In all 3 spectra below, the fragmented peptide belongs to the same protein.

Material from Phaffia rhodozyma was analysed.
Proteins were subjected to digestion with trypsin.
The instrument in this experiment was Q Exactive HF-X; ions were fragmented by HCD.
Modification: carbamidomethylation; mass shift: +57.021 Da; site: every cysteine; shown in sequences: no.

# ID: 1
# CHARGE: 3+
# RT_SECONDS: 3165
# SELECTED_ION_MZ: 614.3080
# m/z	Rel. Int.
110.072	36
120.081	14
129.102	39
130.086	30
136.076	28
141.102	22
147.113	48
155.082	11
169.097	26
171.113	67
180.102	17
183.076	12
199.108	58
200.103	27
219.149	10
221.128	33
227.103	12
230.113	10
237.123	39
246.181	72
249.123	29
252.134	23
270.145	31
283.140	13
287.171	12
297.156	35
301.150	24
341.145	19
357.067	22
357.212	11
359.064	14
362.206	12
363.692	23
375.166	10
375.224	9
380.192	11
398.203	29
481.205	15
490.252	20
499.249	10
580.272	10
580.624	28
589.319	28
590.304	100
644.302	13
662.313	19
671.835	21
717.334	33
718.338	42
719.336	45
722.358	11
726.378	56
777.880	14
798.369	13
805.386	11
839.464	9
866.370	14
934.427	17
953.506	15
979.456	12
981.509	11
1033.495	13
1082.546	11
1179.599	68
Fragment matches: 147.113 is y1 +K, 246.181 is y2 +V, 375.224 is y3 +E, 490.252 is y4 +D, 589.319 is y5 +V, 726.378 is y6 +H, 363.692 is y6++, 839.464 is y7 +I, 953.506 is y8 +N, 1082.546 is y9 +E, 1179.599 is y10 +P, 590.304 is y10++, 671.835 is y11++ +Y, 722.358 is y12++ +T, 580.624 is y15+++ +PAQ, 199.108 is b2 +TP, 270.145 is b3 +A, 398.203 is b4 +Q, 499.249 is b5 +T, 662.313 is b6 +Y, 798.369 is b14++, 129.102 is y1-H2O, 130.086 is y1-NH3, 357.212 is y3-H2O, 777.880 is y13-NH3++, 252.134 is b3-H2O, 380.192 is b4-H2O, 644.302 is b6-H2O, 171.113 is a2, 141.102 is PA-CO internal, 169.097 is PA internal, 200.103 is AQ internal, 227.103 is PE internal, 230.113 is QT internal, 283.140 is AQT-H2O internal, 297.156 is PAQ internal, 301.150 is AQT internal, 341.145 is PEN internal, 481.205 is HVDE internal, 110.072 is imm. H, 136.076 is imm. Y
Call: TPAQTYPENIHVDEVK
Est. probability: 0.99

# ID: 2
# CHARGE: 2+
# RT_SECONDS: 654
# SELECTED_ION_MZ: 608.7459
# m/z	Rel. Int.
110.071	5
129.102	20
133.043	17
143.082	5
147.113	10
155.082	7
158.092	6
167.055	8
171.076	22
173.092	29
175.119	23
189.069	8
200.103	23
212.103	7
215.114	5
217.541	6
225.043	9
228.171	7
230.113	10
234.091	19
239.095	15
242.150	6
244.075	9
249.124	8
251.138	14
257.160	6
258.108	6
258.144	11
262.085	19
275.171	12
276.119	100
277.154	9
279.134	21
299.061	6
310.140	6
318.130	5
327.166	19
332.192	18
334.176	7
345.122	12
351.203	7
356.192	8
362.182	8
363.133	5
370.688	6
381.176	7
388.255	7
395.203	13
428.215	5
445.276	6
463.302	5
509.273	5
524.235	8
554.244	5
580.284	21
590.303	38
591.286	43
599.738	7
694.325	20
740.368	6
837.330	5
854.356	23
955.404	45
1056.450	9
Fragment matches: 175.119 is y1 +R, 395.203 is y3 +GY, 580.284 is y5 +GQ, 694.325 is y6 +N, 854.356 is y7 +C, 955.404 is y8 +T, 1056.450 is y9 +T, 262.085 is b2 +CT, 363.133 is b3 +T, 158.092 is y1-NH3, 837.330 is y7-NH3, 244.075 is b2-H2O, 345.122 is b3-H2O, 133.043 is a1, 234.091 is a2, 599.738 is precursor-H2O++
Call: CTTCNGQGYR
Est. probability: 0.99

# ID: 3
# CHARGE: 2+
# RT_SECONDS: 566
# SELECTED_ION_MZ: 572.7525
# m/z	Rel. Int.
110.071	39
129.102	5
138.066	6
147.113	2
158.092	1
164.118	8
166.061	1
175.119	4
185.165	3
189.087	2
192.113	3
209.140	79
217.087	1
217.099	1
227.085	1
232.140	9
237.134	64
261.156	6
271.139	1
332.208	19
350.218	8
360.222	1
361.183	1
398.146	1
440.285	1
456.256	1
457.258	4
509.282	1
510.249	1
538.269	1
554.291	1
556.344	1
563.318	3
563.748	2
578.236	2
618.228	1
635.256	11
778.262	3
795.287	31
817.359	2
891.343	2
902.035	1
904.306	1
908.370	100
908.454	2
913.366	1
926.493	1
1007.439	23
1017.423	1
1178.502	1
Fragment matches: 175.119 is y1 +R, 232.140 is y2 +G, 361.183 is y3 +E, 578.236 is y5 +GC, 635.256 is y6 +G, 795.287 is y7 +C, 398.146 is y7++, 908.370 is y8 +I, 1007.439 is y9 +V, 237.134 is b2 +HV, 350.218 is b3 +I, 510.249 is b4 +C, 913.366 is b8, 158.092 is y1-NH3, 618.228 is y6-NH3, 778.262 is y7-NH3, 891.343 is y8-NH3, 332.208 is b3-H2O, 209.140 is a2, 563.748 is precursor-H2O++, 110.071 is imm. H
Call: HVICGGCEGR
Est. probability: 0.99

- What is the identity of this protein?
  Chaperone regulator (A0A0F7SQ44).

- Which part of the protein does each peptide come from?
  HVICGGCEGR (143-152), CTTCNGQGYR (162-171), TPAQTYPENIHVDEVK (358-373).

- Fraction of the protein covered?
  Coverage = 36/415 residues = 9%.